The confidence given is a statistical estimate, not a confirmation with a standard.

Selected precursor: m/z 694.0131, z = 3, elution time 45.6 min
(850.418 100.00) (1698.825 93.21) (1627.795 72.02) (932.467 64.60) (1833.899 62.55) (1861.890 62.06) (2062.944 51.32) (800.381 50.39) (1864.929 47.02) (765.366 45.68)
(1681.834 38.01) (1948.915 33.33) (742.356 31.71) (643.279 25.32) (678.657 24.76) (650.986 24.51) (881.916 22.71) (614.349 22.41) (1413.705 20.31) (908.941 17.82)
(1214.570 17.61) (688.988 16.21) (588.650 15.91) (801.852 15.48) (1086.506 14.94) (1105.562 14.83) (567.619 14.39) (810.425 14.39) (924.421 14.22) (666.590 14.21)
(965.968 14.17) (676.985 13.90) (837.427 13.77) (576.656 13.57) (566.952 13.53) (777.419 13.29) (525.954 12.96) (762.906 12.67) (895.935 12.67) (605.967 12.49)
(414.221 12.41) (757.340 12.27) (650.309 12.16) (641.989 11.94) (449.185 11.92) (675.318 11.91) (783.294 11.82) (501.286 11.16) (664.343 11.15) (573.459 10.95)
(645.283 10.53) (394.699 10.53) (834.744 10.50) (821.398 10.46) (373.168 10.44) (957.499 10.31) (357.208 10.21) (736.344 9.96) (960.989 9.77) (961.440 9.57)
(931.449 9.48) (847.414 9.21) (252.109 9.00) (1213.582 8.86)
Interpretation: LHYNDVDDLKLSDVAYSL
Confidence: 99%
Close rivals: none close
Modified residues: none
Molecular formula: C93H142N22O32
Calculated mass: 2079.0161 Da
Matched intensity: 35%
Bond coverage: 9 of 17
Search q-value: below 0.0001
Neutral mass: 2079.017 Da
Stretches of unproven order: L1-Y3, N4-D5, D7-K10, L11-S12, D13-V14
Fragment ions:
ion	m/z
b3	414.221
b5	643.279
b6	742.356
b10	1213.582
b12	1413.705
b14	1627.795
b15	1698.825
b16	1861.890
b16 2+	931.449
b17	1948.915
y7-H2O	736.344
b15-NH3	1681.834
b17-H2O 2+	965.968
a16	1833.899
SDVA internal	373.168

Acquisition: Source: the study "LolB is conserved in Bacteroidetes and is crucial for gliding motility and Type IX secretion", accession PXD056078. The sample comes from Flavobacterium johnsoniae. Proteins were digested with trypsin. Recorded on timsTOF Pro.